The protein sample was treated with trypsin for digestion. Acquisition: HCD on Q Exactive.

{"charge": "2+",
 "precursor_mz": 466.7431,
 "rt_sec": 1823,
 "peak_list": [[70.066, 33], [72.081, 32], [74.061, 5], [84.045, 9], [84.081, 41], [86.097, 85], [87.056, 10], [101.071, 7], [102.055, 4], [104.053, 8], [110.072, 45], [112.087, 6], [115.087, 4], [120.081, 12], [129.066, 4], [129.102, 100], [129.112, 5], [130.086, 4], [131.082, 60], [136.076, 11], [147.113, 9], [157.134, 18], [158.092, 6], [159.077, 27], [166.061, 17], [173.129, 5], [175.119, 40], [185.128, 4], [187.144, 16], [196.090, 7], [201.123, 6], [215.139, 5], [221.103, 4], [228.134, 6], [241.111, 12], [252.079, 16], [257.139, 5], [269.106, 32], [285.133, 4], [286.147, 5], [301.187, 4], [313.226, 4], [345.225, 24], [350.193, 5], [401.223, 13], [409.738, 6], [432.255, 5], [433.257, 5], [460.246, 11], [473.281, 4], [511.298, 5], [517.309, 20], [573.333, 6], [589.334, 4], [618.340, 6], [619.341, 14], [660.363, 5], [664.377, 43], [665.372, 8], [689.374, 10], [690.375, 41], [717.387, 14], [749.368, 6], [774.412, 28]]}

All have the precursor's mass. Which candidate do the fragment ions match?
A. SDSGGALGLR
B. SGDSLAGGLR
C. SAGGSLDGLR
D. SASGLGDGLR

SAGGSLDGLR, labeled C. Totals of matched b and y ions: 2 for A, 3 for B, 8 for C and 5 for D.

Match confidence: almost certain, 99%
Peak labels: immonium L/I (86.097) | immonium R-NH3 (112.087) | immonium R (129.112) | a2+ (131.082) | y1-NH3+ (158.092) | b2+ (159.077) | y1+ (175.119) | y3+ (345.225) | y7-H2O++ (350.193) | y4+ (460.246) | y5+ (573.333) | y6+ (660.363) | y7+ (717.387) | y8+ (774.412)